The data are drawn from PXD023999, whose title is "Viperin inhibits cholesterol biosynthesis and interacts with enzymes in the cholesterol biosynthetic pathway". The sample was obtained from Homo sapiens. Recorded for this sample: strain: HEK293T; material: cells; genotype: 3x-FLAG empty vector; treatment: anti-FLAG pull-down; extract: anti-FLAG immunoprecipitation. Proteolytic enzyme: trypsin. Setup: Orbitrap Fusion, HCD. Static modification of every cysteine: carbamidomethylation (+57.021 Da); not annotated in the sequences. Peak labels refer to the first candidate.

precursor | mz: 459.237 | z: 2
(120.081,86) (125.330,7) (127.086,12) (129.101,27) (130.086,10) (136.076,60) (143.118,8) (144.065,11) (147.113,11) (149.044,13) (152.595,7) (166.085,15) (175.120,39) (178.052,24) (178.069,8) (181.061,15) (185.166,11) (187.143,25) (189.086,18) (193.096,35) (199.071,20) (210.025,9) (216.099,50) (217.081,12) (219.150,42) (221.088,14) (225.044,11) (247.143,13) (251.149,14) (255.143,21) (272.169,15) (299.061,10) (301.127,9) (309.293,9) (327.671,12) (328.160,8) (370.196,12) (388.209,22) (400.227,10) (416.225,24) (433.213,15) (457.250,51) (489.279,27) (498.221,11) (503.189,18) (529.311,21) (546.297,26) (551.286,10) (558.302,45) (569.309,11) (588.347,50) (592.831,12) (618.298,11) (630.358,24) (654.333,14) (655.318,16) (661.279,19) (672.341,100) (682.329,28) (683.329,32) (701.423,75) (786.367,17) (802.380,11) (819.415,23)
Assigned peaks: 175.120: y1+ | 630.358: y6+ | 416.225: y4+ | 255.143: y2-NH3+ | 529.311: y5+ | 199.071: b2-H2O+ | 189.086: a2+ | 272.169: y2+ | 217.081: b2+
Best match: DTATLSGPR, probability 90%
Mods: none; Elemental formula: C37H64N12O15; Calculated mass: 916.4614 Da; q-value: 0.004; Source protein: Intermembrane lipid transfer protein VPS13D (VPS13D, Q5THJ4); Position in protein: 4213-4221; Precursor neutral mass: 916.459 Da; Order not shown by the fragments: D1-T2, S6-G7
Looks chimeric with: VFNTGGAPR/2 at m/z 459.74, with 247.143: b2+ | 457.250: y5+ | 558.302: y6+ | 672.341: y7+ | 819.415: y8+